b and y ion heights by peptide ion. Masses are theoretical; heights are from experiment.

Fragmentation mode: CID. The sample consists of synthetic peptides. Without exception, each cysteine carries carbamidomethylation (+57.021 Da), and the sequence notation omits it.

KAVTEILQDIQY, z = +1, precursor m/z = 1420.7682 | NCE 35
529.298 3 b5
538.251 1 y4
642.382 15 b6
666.309 1 y5
755.466 22 b7
779.393 1 y6
883.525 24 b8
998.552 56 b9
1111.636 100 b10
1221.636 10 y10
1239.694 82 b11

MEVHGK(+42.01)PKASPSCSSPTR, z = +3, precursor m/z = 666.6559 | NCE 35
261.090 10 b2
354.161 2 y6^2+
360.159 6 b3
362.676 1 b6^2+
373.219 7 y3
397.677 1 y7^2+
446.203 21 y8^2+
460.251 4 y4
475.250 3 b8^2+
489.719 7 y9^2+
497.218 19 b4
510.768 16 b9^2+
525.238 2 y10^2+
547.283 92 y5
554.239 18 b5
589.285 3 y11^2+
602.811 10 b11^2+
637.812 39 y12^2+
646.327 9 b12^2+
707.314 9 y6
722.864 10 y13^2+
724.345 29 b6
726.342 6 b13^2+
751.375 100 y14^2+
769.858 2 b14^2+
794.346 9 y7
813.374 2 b15^2+
819.904 61 y15^2+
821.397 19 b7
861.901 2 b16^2+
869.439 31 y16^2+
891.399 36 y8
912.424 2 b17^2+
933.960 10 y17^2+
949.492 6 b8
978.431 20 y9
1020.530 2 b9
1049.468 10 y10
1107.562 9 b10
1204.614 1 b11
1274.616 4 y12

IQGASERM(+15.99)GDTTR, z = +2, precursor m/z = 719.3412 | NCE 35
242.150 3 b2
276.167 3 y2
299.171 2 b3
377.214 100 y3
426.703 9 y7^2+
492.241 1 y4
549.263 4 y5
570.259 1 y10^2+
586.283 4 b6
598.770 6 y11^2+
632.285 4 b12^2+
662.799 3 y12^2+
696.298 5 y6
742.384 6 b7
852.399 7 y7
889.420 2 b8
1061.468 83 b10
1162.516 2 b11
1263.563 4 b12

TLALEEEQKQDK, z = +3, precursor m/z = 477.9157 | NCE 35
215.139 38 b2
286.176 8 b3
517.243 8 y8^2+
518.293 8 y4
573.786 17 y9^2+
609.304 100 y10^2+
665.846 8 y11^2+

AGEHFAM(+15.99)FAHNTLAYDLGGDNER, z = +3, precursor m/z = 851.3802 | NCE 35
258.108 1 b3
267.119 1 y4^2+
304.162 2 y2
324.141 2 y6^2+
395.167 5 b4
418.204 9 y3
454.192 4 b8^2+
489.711 3 b9^2+
519.728 1 y9^2+
533.231 5 y4
542.236 6 b5
555.247 3 y10^2+
558.240 6 b10^2+
590.253 24 y5
611.789 3 y11^2+
613.273 7 b6
615.261 20 b11^2+
647.274 71 y6
662.312 2 y12^2+
665.785 27 b12^2+
719.334 6 y13^2+
722.327 49 b13^2+
757.846 100 b14^2+
760.358 56 y7
787.863 17 y14^2+
823.382 23 y15^2+
839.378 53 b15^2+
875.385 38 y8
896.916 86 y16^2+
907.377 7 b8
953.433 61 b17^2+
970.434 11 y17^2+
978.414 18 b9
981.944 34 b18^2+
1005.952 15 y18^2+
1010.455 10 b19^2+
1038.449 69 y9
1067.968 15 b20^2+
1079.487 10 y19^2+
1109.486 60 y10
1115.473 5 b10
1124.990 8 b21^2+
1148.016 11 y20^2+
1189.511 8 b22^2+
1212.537 3 y21^2+
1222.570 17 y11
1229.516 2 b11
1323.618 10 y12
1437.661 4 y13
1443.647 3 b13
1514.685 3 b14

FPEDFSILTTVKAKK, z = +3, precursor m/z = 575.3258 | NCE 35
245.128 6 b2
346.245 3 y3
374.171 3 b3
388.255 5 y7^2+
444.797 8 y8^2+
474.340 5 y4
489.198 8 b4
501.340 5 y9^2+
544.856 6 y10^2+
618.390 8 y11^2+
636.266 3 b5
674.456 10 y6
675.903 29 y12^2+
689.866 3 b12^2+
723.298 5 b6
725.385 10 b13^2+
740.424 48 y13^2+
775.504 13 y7
789.432 100 b14^2+
836.383 11 b7
888.588 5 y8
949.467 3 b8

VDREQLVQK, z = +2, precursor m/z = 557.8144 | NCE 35
275.171 11 y2
371.204 7 b3
374.240 10 y3
420.732 3 b7^2+
450.767 74 y7^2+
484.762 2 b8^2+
487.324 6 y4
500.246 8 b4
508.280 4 y8^2+
615.382 4 y5
628.305 10 b5
741.389 36 b6
744.425 4 y6
840.457 100 b7
968.516 50 b8

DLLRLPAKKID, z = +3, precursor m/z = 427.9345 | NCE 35
229.118 5 b2
249.655 1 b4^2+
306.197 2 b5^2+
336.208 10 y6^2+
354.724 2 b6^2+
375.224 3 y3
390.242 48 b7^2+
392.750 4 y7^2+
470.801 8 y8^2+
498.303 5 b4
503.319 3 y4
518.337 6 b9^2+
527.343 100 y9^2+
574.356 9 y5
583.885 3 y10^2+
611.388 6 b5
671.409 5 y6

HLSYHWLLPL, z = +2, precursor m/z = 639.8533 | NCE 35
229.155 51 y2
251.150 3 b2
342.239 9 y3
412.696 6 b6^2+
455.323 3 y4
469.238 17 b7^2+
525.780 41 b8^2+
574.306 15 b9^2+
824.384 3 b6
937.468 16 b7
1028.556 5 y8
1050.552 100 b8